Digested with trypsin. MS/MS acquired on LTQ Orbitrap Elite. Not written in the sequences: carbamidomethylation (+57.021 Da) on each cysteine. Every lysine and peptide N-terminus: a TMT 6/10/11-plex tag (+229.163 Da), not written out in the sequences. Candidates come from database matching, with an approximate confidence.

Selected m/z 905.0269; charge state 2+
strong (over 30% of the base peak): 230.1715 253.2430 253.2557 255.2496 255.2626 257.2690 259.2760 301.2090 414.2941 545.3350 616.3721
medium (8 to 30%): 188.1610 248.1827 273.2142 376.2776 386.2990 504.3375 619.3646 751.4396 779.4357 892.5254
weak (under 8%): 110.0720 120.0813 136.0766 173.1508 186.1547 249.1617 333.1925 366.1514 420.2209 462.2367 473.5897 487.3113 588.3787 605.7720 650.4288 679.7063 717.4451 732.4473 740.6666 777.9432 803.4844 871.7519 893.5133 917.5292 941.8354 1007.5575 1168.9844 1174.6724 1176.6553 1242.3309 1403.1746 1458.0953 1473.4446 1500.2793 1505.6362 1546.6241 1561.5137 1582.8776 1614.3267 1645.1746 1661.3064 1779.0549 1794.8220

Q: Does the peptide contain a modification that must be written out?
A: None.

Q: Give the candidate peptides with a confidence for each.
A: AIMAYLNAIDQK [0.99]

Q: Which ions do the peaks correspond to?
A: [(376.28, "y1"), (504.34, "y2"), (619.36, "y3"), (732.45, "y4"), (803.48, "y5"), (917.53, "y6"), (301.21, "b1"), (414.29, "b2"), (545.34, "b3"), (616.37, "b4"), (779.44, "b5"), (892.53, "b6"), (487.31, "y2-NH3"), (1176.66, "y8-NH3"), (273.21, "a1"), (386.30, "a2"), (588.38, "a4"), (751.44, "a5"), (366.15, "MAY internal"), (462.24, "AYLN internal"), (136.08, "imm(Y)"), (230.17, "tag ion")]

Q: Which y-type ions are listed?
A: y1, y2, y3, y4, y5 and y6.

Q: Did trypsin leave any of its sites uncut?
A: Zero missed sites.

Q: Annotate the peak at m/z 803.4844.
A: The peak at m/z 803.4844 comes from y5, that is, the last 5 residues (AIDQK), charge 1+.